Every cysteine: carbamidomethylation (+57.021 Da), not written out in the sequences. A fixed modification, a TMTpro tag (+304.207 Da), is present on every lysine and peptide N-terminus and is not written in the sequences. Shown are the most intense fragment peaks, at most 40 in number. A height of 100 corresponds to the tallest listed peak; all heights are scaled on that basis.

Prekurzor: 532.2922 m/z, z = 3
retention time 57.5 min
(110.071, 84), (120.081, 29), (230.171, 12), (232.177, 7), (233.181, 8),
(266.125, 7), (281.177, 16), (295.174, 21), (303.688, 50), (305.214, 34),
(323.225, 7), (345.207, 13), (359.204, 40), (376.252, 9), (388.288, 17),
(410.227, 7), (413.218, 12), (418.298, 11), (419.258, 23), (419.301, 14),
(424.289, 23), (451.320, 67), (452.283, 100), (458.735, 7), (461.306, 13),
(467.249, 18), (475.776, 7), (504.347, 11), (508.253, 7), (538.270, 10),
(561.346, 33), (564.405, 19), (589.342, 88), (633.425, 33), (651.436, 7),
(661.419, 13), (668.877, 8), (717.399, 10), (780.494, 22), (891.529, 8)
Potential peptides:
* FHQFS[Phospho]LK (0.99)
Elemental formula: C60[13C]14H114N13[15N]4O19P
Theoretical neutral mass: 1593.8566 Da
Error: -1.1 ppm
Cleavages seen: 5 of 6
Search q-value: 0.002
Source protein: Rap guanine nucleotide exchange factor 5 (RAPGEF5, Q92565)
Residues: 221-227
Measured neutral mass: 1593.855 Da
Cleavage: one end was not made by the enzyme
Order not shown by the fragments: F4-S5
Assigned peaks: {"110.071": "immonium H", "120.081": "immonium F", "266.125": "HQ internal", "295.174": "b(2)²⁺", "305.214": "tag ion", "359.204": "b(3)²⁺", "424.289": "a(1)", "451.320": "y(1)", "452.283": "b(1)", "467.249": "b(5)-H3PO4²⁺", "561.346": "a(2)", "564.405": "y(2)", "589.342": "b(2)", "633.425": "y(3)-H3PO4", "717.399": "b(3)", "780.494": "y(4)-H3PO4"}

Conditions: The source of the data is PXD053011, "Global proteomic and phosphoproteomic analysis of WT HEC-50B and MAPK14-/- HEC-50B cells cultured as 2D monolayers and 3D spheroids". The analysed material came from Homo sapiens. Conditions of this sample: strain: HEC-50B; material: cells; time: 12 days culture; extract: phosphopeptides (Fe-NTA enrichment); mixed conditions: wild type and MAPK14 knockout, 2D monolayer and 3D spheroid; fraction: 4. The digest was prepared with trypsin. Peptides were fragmented with HCD and the spectra were recorded on Orbitrap Exploris 480.